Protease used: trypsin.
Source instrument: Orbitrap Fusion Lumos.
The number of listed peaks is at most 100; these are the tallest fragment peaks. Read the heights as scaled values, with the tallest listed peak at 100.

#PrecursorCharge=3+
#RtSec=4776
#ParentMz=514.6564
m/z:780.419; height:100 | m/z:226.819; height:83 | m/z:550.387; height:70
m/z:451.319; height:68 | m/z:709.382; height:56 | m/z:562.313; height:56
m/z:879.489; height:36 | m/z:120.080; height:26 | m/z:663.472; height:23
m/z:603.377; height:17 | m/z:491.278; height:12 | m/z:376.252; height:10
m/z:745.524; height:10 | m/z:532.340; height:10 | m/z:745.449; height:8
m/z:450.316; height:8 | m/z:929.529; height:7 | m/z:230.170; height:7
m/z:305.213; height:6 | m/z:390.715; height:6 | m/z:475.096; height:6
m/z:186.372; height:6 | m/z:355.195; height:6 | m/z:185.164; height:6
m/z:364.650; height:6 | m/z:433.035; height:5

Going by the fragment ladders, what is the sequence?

The precursor ion at m/z 514.6564 carries charge 3+, so its neutral mass is 1540.947 Da.

y ladder, read from the C-terminal end, beginning with water plus a proton (19.018):
y1 451.319: +432.301 = K(+304.21)
y2 550.387: +99.068 = V
y3 663.472: +113.085 = L/I
How far from the last y ion to MH+? 878.48 = a stretch of undetermined residues

The b series is read from the N-terminus and starts from a proton (1.007):
b1 376.252: +375.245 = A with the terminal +304.21
b2 491.278: +115.026 = D
b3 562.313: +71.035 = A
b4 709.382: +147.069 = F
b5 780.419: +71.037 = A
b6 879.489: +99.070 = V
End of the b ladder to MH+ - H2O: 644.46 = a stretch of undetermined residues

Sequence matched: [+304.2071]-ADAFAVIVK[+304.2071] (theoretical mass 1540.947 Da). The ladders do not distinguish L from I.

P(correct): 99%
Fragment ions: 780.419: b5; 550.387: y2; 451.319: y1; 709.382: b4; 562.313: b3; 879.489: b6; 120.080: imm. F; 663.472: y3; 491.278: b2; 376.252: b1; 305.213: whole tag